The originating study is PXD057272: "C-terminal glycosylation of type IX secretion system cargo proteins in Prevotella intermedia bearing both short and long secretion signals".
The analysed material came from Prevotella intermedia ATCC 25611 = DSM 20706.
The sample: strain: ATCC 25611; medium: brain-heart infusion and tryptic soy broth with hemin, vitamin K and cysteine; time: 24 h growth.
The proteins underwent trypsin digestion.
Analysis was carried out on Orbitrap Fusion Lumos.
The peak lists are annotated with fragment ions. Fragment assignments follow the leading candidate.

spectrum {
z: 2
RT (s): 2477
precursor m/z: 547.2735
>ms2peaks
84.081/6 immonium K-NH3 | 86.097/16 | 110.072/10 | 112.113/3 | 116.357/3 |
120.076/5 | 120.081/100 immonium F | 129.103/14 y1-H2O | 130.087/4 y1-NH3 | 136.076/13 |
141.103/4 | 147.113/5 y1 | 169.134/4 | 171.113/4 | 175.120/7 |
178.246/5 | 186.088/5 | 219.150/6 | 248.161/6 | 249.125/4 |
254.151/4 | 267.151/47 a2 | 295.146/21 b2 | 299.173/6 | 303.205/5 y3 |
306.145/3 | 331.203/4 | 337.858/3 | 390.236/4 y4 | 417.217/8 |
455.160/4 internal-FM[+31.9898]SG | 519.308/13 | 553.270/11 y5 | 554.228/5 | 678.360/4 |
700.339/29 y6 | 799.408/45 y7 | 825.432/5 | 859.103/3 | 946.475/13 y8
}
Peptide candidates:
1) FFVFM[+31.9898]SGVK (good)
Elemental formula: C53H76N10O13S
Precursor error: +1.0 ppm
Matched intensity: 67%
Backbone bonds with an ion: 7 of 8
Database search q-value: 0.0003
Protein: NADH-quinone oxidoreductase subunit N (nuoN, A0A0T7APS3)
Protein's organism: Prevotella intermedia